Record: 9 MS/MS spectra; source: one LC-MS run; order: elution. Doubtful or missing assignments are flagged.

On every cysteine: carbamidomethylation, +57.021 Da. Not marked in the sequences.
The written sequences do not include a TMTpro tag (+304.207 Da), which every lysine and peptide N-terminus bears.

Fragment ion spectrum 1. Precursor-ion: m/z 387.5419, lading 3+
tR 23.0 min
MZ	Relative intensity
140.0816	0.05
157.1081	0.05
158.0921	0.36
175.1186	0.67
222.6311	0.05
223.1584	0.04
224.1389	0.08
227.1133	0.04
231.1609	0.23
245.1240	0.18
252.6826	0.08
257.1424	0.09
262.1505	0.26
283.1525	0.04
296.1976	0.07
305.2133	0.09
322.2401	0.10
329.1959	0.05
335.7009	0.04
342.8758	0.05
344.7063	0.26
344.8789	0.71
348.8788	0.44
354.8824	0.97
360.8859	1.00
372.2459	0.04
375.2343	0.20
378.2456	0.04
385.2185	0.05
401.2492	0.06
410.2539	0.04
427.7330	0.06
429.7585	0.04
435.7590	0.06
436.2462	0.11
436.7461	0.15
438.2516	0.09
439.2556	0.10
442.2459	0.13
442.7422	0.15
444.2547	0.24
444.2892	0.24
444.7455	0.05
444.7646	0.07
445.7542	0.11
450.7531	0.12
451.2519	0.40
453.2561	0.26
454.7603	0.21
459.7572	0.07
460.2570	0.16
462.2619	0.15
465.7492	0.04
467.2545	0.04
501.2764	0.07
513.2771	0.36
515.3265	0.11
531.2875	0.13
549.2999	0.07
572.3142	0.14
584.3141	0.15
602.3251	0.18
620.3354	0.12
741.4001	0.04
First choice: RASS(ph)LSR
Probability: 65%
Runners-up: RAS(ph)SLSR, 30%
Localization is not certain.
Annotated peaks for the leading candidate: y1-H2O = 157.1081 | y1-NH3 = 158.0921 | y1 = 175.1186 | y4-H3PO4²⁺ = 222.6311 | b1²⁺ = 231.1609 | y2-NH3 = 245.1240 | y2 = 262.1505 | cleaved tag = 305.2133 | b4-H3PO4²⁺ = 344.7063 | prec-H3PO4³⁺ = 354.8824 | y3 = 375.2343 | b5-H3PO4²⁺ = 401.2492 | y4-H3PO4 = 444.2547 | b6-H3PO4²⁺ = 444.7646 | b2-NH3 = 515.3265 | y5-H3PO4 = 531.2875 | y6-H3PO4 = 602.3251

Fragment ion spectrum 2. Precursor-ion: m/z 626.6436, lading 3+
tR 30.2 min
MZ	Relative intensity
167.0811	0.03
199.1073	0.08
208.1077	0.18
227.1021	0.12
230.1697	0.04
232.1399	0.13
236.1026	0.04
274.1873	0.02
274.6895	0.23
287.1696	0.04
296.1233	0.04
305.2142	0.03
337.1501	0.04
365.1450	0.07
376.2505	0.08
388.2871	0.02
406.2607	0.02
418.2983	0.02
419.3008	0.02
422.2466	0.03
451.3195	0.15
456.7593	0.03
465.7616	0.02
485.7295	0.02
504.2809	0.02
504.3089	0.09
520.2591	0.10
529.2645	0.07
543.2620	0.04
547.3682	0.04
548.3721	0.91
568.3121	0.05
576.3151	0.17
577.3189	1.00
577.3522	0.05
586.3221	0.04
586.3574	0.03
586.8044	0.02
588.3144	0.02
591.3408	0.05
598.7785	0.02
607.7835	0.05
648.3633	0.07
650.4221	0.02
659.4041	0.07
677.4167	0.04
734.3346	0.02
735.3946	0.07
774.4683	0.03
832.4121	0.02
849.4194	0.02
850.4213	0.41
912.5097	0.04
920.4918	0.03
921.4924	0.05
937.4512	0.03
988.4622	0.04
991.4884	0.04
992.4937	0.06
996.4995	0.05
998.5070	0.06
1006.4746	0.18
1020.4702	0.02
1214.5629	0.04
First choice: AQSGSDSS(ph)PEPK
Probability: 99%
Mass error: +1.3 ppm | Bonds covered: 11 of 11 | From protein: Serine/arginine repetitive matrix protein 2 (SRRM2, Q9UQ35) | Order not fixed by the main ion series: none
Annotated peaks: internal-PE-CO = 199.1073 | internal-PE = 227.1021 | y2²⁺ = 274.6895 | cleaved tag = 305.2142 | b1 = 376.2505 | y5-H3PO4²⁺ = 422.2466 | y1 = 451.3195 | y6-H3PO4²⁺ = 465.7616 | b2 = 504.3089 | y2 = 548.3721 | b3 = 591.3408 | b4 = 648.3633 | y3-H2O = 659.4041 | y3 = 677.4167 | b5 = 735.3946 | y4 = 774.4683 | b6-H2O = 832.4121 | b6 = 850.4213 | b7 = 937.4512 | b8-H3PO4 = 1006.4746

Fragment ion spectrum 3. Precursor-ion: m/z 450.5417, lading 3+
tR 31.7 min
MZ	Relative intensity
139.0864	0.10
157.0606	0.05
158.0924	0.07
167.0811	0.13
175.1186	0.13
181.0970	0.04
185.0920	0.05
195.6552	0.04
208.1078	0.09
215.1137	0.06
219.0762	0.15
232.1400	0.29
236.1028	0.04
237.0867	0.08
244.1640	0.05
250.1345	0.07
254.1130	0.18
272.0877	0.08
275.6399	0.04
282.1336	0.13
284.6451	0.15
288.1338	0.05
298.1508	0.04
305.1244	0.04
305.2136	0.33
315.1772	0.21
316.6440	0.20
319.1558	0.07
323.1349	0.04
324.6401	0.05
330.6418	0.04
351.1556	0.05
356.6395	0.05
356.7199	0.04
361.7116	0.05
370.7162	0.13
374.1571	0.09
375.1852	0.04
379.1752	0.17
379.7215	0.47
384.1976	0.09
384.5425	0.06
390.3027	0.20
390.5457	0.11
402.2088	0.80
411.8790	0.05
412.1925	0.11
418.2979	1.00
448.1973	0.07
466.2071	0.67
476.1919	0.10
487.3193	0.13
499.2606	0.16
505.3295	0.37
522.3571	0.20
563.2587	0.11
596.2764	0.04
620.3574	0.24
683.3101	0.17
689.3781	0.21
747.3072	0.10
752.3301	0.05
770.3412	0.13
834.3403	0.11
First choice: LSDS(ph)PSM(ox)GR
Probability: 99%
Mass error: +1.0 ppm | Bonds covered: 8 of 8 | From protein: Protocadherin-7 (PCDH7, O60245) | Order not fixed by the main ion series: none
Annotated peaks: y1-NH3 = 158.0924 | internal-PS-H2O = 167.0811 | y1 = 175.1186 | internal-PS = 185.0920 | y2-NH3 = 215.1137 | y2 = 232.1400 | y5-CH4SO²⁺ = 250.1345 | y5²⁺ = 282.1336 | cleaved tag = 305.2136 | y3-CH4SO = 315.1772 | y6-H3PO4²⁺ = 316.6440 | y7-H3PO4²⁺ = 374.1571 | y3 = 379.1752 | a1 = 390.3027 | y4-CH4SO = 402.2088 | b1 = 418.2979 | y4-H2O = 448.1973 | y4 = 466.2071 | b2-H2O = 487.3193 | y5-CH4SO = 499.2606 | b2 = 505.3295 | y5 = 563.2587 | b3 = 620.3574 | b4-H3PO4 = 689.3781 | y7-H3PO4 = 747.3072 | y8-H3PO4 = 834.3403

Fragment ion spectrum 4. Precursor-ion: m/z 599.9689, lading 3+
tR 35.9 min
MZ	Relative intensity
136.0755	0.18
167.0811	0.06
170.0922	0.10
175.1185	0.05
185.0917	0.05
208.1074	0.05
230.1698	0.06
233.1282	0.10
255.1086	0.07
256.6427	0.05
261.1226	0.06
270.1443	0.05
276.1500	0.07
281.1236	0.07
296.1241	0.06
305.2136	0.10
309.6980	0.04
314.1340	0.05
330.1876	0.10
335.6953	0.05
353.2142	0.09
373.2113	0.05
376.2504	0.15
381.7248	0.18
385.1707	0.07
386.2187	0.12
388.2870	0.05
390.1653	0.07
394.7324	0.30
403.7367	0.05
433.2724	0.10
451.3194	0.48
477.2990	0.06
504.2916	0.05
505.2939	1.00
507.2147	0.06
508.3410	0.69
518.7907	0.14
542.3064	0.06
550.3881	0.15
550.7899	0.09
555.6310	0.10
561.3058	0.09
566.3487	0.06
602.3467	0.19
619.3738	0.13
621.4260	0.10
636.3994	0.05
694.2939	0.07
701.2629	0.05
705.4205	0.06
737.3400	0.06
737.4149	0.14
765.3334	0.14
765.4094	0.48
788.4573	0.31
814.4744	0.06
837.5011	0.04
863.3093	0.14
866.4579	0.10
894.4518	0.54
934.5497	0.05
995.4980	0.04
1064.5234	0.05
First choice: AEPYETS(ph)QGK
Probability: 99%
Mass error: +0.3 ppm | Bonds covered: 9 of 9 | From protein: Serine/threonine-protein kinase tousled-like 2 (TLK2, Q86UE8) | Order not fixed by the main ion series: none
Annotated peaks: Imm-Y = 136.0755 | internal-PY-CO = 233.1282 | internal-PY = 261.1226 | cleaved tag = 305.2136 | y4-H3PO4²⁺ = 353.2142 | b1 = 376.2504 | internal-EPY = 390.1653 | y5-H3PO4²⁺ = 403.7367 | y1 = 451.3194 | a2 = 477.2990 | b2 = 505.2939 | y2 = 508.3410 | b3 = 602.3467 | y3-NH3 = 619.3738 | y3 = 636.3994 | y4-H3PO4 = 705.4205 | a4 = 737.4149 | b4 = 765.4094 | a5 = 866.4579 | b5 = 894.4518 | b6 = 995.4980 | b7-H3PO4 = 1064.5234

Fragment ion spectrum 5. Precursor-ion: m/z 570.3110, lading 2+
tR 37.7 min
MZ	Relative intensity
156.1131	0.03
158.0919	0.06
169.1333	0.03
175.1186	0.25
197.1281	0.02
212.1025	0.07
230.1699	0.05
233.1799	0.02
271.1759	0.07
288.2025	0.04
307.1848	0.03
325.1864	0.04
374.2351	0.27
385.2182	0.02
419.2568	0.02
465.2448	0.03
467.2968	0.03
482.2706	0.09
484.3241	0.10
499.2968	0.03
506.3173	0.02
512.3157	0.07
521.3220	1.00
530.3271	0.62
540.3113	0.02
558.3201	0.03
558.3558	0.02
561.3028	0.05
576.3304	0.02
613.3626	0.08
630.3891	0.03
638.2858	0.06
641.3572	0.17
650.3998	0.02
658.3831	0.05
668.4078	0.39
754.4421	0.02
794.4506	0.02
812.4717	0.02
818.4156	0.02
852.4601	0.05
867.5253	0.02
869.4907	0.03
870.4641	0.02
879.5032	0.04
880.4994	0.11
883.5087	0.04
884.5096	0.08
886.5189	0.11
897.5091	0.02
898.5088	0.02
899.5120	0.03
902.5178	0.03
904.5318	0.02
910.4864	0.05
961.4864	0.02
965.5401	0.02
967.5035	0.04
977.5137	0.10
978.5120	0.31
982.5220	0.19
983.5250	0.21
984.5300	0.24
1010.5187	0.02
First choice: S(ph)PSPVLR
Probability: 98%
Mass error: +0.2 ppm | Bonds covered: 4 of 6 | From protein: Eukaryotic translation initiation factor 4 gamma 3 (EIF4G3, O43432) | Order not fixed by the main ion series: P2-S3, P4-V5
Annotated peaks: y1-NH3 = 158.0919 | y1 = 175.1186 | y2-NH3 = 271.1759 | y2 = 288.2025 | y4-NH3 = 467.2968 | y4 = 484.3241 | prec-H3PO4²⁺ = 521.3220 | b3-H3PO4 = 558.3201 | prec-H2O²⁺ = 561.3028 | b3-H2O = 638.2858 | y6-H2O = 650.3998 | y6 = 668.4078 | b5-H3PO4 = 754.4421 | b6-H3PO4 = 867.5253

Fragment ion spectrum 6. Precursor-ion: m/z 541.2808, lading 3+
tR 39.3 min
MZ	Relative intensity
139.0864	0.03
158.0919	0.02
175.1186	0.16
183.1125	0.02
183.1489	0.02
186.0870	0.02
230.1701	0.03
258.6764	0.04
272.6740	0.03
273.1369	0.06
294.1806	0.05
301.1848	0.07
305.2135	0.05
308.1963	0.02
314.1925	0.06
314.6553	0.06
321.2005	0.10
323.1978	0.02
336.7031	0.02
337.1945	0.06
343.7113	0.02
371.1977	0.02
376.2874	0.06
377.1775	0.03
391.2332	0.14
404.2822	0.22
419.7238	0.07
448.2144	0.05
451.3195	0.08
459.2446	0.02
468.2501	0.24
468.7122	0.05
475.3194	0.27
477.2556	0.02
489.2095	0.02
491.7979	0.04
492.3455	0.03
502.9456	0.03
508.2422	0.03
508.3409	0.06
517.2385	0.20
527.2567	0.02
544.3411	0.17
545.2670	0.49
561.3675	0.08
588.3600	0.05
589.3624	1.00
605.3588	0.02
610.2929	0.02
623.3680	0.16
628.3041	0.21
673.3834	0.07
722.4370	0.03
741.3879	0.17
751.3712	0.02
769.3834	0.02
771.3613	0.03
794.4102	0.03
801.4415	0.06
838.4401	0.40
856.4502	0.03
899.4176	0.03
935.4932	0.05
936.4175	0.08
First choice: VANPPLT(ph)PASDR
Probability: 99%
Mass error: +0.5 ppm | Bonds covered: 8 of 11 | From protein: Zinc fingers and homeoboxes protein 2 (ZHX2, Q9Y6X8) | Order not fixed by the main ion series: P5-T7, S10-D11
Annotated peaks: y1-NH3 = 158.0919 | y1 = 175.1186 | internal-AN = 186.0870 | y5²⁺ = 273.1369 | cleaved tag = 305.2135 | internal-PPL = 308.1963 | y6-H3PO4²⁺ = 314.6553 | y7-H3PO4²⁺ = 371.1977 | a1 = 376.2874 | y3 = 377.1775 | b1 = 404.2822 | y8-H3PO4²⁺ = 419.7238 | y4 = 448.2144 | y9-H3PO4²⁺ = 468.2501 | y8²⁺ = 468.7122 | b2 = 475.3194 | internal-PPLT(ph) = 489.2095 | y9²⁺ = 517.2385 | y5-H2O = 527.2567 | y5 = 545.2670 | a3 = 561.3675 | b3 = 589.3624 | y6-H3PO4 = 628.3041 | y7-H3PO4 = 741.3879 | y8-H3PO4 = 838.4401 | y9-H3PO4 = 935.4932 | y8 = 936.4175

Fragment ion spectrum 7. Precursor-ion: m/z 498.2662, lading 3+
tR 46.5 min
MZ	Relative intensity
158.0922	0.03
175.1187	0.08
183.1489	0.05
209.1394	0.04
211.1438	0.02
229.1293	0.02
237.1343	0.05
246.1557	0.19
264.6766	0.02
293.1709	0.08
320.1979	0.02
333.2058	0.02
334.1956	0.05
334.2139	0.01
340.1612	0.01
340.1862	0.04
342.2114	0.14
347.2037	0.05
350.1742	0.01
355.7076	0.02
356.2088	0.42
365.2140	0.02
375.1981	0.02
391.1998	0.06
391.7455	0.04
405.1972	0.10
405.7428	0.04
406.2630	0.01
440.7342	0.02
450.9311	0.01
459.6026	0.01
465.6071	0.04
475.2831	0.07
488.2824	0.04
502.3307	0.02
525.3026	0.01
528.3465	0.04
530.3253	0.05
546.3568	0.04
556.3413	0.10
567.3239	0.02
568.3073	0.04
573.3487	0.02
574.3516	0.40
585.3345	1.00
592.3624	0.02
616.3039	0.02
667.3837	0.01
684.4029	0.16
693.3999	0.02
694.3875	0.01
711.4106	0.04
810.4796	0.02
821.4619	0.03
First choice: TS(ph)VHVPLEAR
Probability: 95%
Runners-up: T(ph)SVHVPLEAR, 5%
Localization is not certain.
Mass error: -0.2 ppm | Bonds covered: 8 of 9 | From protein: Fibroblast growth factor receptor substrate 2 (FRS2, Q8WU20) | Order not fixed by the main ion series: S2-V3
Annotated peaks for the leading candidate: y1-NH3 = 158.0922 | y1 = 175.1187 | internal-PL-CO = 183.1489 | internal-VH-CO = 209.1394 | internal-PL = 211.1438 | y2-NH3 = 229.1293 | internal-VH = 237.1343 | y2 = 246.1557 | y5²⁺ = 293.1709 | y6-NH3²⁺ = 334.1956 | internal-PLE = 340.1862 | b4-H3PO4²⁺ = 356.2088 | y3 = 375.1981 | b4²⁺ = 405.1972 | b5-H3PO4²⁺ = 405.7428 | b1 = 406.2630 | prec-H3PO4³⁺ = 465.6071 | b2-H3PO4 = 475.2831 | y4 = 488.2824 | y5-H2O = 567.3239 | y5-NH3 = 568.3073 | b3-H3PO4 = 574.3516 | y5 = 585.3345 | y6 = 684.4029 | b4-H3PO4 = 711.4106 | b5-H3PO4 = 810.4796 | y7 = 821.4619

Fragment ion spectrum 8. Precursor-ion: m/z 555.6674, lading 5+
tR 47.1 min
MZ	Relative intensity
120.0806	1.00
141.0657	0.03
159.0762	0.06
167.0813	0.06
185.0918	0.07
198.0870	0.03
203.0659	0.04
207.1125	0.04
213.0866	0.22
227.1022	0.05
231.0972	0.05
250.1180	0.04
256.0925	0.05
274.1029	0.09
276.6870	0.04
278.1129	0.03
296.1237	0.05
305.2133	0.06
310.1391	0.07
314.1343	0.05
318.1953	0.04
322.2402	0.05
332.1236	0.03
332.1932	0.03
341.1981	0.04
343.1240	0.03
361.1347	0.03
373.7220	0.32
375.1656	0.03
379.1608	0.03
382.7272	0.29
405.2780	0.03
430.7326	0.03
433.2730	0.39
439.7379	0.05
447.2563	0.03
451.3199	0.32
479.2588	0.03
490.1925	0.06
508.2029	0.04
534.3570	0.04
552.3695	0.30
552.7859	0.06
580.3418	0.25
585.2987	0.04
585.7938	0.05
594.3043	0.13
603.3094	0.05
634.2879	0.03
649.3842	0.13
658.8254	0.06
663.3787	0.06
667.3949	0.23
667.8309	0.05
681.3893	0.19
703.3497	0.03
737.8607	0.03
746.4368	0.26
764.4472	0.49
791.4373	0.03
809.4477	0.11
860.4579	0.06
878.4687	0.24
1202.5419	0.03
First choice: QFTQS(ph)PETEASADSFPDTK
Probability: 99%
Mass error: +0.9 ppm | Bonds covered: 9 of 18 | From protein: Synemin (SYNM, O15061) | Order not fixed by the main ion series: S5-E7, T8-F15
Annotated peaks: Imm-F = 120.0806 | internal-AS-H2O = 141.0657 | internal-AS = 159.0762 | internal-PD-CO = 185.0918 | internal-DS = 203.0659 | internal-PD = 213.0866 | internal-PE = 227.1022 | internal-ET = 231.0972 | internal-SAD-H2O = 256.0925 | internal-SAD = 274.1029 | y2²⁺ = 276.6870 | internal-PDT-H2O = 296.1237 | cleaved tag = 305.2133 | internal-PDT = 314.1343 | internal-SADS = 361.1347 | y4-H2O²⁺ = 373.7220 | y4²⁺ = 382.7272 | a1 = 405.2780 | b1 = 433.2730 | y5-H2O²⁺ = 447.2563 | y1 = 451.3199 | y2-H2O = 534.3570 | y2 = 552.3695 | b2 = 580.3418 | y3-H2O = 649.3842 | b3-H2O = 663.3787 | y3 = 667.3949 | b3 = 681.3893 | y4-H2O = 746.4368 | y4 = 764.4472 | b4-H2O = 791.4373 | b4 = 809.4477 | b5-H3PO4 = 878.4687 | b7 = 1202.5419

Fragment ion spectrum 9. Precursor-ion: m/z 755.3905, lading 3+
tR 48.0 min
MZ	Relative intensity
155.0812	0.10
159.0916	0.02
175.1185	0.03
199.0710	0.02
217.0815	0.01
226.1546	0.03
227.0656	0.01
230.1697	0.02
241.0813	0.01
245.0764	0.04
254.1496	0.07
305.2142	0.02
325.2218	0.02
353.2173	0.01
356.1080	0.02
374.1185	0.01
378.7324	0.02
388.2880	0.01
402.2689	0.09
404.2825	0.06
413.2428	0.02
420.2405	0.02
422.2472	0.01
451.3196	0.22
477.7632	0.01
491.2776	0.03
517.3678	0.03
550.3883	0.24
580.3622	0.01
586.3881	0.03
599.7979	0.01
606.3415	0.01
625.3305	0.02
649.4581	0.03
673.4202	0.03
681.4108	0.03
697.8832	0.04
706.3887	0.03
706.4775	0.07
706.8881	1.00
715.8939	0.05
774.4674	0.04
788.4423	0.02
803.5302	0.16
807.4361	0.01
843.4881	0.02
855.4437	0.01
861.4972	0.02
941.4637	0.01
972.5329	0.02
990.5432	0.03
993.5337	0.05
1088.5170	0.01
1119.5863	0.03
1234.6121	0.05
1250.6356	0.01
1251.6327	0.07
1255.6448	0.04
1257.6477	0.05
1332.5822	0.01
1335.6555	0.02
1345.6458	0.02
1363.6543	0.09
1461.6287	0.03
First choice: VLS(ph)STSEEDEPGVVK
Probability: 60%
Runners-up: VLSS(ph)TSEEDEPGVVK, 30%; VLSST(ph)SEEDEPGVVK, 5%
Localization is not certain.
From protein: Nuclear receptor coactivator 7 (NCOA7, Q8NI08)
Annotated peaks for the leading candidate: internal-PGV = 254.1496 | cleaved tag = 305.2142 | internal-PGVV = 353.2173 | internal-EED-H2O = 356.1080 | internal-EED = 374.1185 | y5²⁺ = 402.2689 | b1 = 404.2825 | y1 = 451.3196 | b2 = 517.3678 | y2 = 550.3883 | b3-H3PO4 = 586.3881 | y3 = 649.4581 | b4-H3PO4 = 673.4202 | y4 = 706.4775 | b5-H3PO4 = 774.4674 | y5 = 803.5302 | b6-H3PO4 = 861.4972 | b6-H2O = 941.4637 | b7-H3PO4 = 990.5432 | b7 = 1088.5170 | b8-H3PO4 = 1119.5863 | b9-H3PO4 = 1234.6121 | b9 = 1332.5822 | b10-H3PO4 = 1363.6543 | b10 = 1461.6287

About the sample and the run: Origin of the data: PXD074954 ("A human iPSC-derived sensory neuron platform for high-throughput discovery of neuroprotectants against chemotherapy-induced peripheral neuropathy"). Biological source: Homo sapiens. The study builds a human iPSC-derived sensory neuron model of paclitaxel-induced axon degeneration and screens kinase inhibitors for neuroprotection, identifying STE20 kinases (MAP4K4, MINK1, TNIK) as targets. This dataset holds the 24 high-pH reversed-phase fractions of one TMTpro 18plex phosphoproteome multiplex, in which the compared conditions are mixed within each run. The sample: run type: fraction series; extract: Fe-NTA phosphopeptide enrichment; fraction: 23. The digestion used trypsin. MS instrument: Orbitrap Ascend | fragmentation: HCD.